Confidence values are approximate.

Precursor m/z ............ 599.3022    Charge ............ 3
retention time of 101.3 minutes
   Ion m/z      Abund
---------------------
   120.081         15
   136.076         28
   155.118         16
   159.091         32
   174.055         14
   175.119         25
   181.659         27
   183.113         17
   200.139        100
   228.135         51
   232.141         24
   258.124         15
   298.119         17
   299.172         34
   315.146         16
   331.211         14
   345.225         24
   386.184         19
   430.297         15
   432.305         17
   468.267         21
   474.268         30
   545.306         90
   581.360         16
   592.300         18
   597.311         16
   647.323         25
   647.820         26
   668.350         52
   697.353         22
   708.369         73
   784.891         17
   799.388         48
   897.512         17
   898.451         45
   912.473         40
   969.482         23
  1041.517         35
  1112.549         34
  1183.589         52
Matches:
* NLAWQAAELMAEHVGR	99%
Mass error: +0.7 ppm | Intensity explained: 62% | Bonds covered: 13 of 15 | Protein match: 4-diphosphocytidyl-2-C-methyl-D-erythritol kinase (ispE, P9WKG7) | Protein's organism: Mycobacterium tuberculosis | Neutral mass: 1794.885 Da | Order taken from the database: N1-L2, W4-Q5
Fragment matches: immonium W (159.091), y1 (175.119), a2 (200.139), b2 (228.135), y2 (232.141), int(AW) (258.124), b3 (299.172), int(WQ) (315.146), y3 (331.211), int(AWQ) (386.184), y4 (468.267), y11^2+ (592.300), y5 (597.311), y12-H2O^2+ (647.323), y12-NH3^2+ (647.820), y6 (668.350), y14^2+ (784.891), y7 (799.388), parent^2+ (898.451), y8 (912.473), y9 (1041.517), y10 (1112.549), y11 (1183.589)

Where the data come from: Sample: Mycobacterium tuberculosis H37Rv. Protease used: trypsin. Note that the instrument was Orbitrap Eclipse.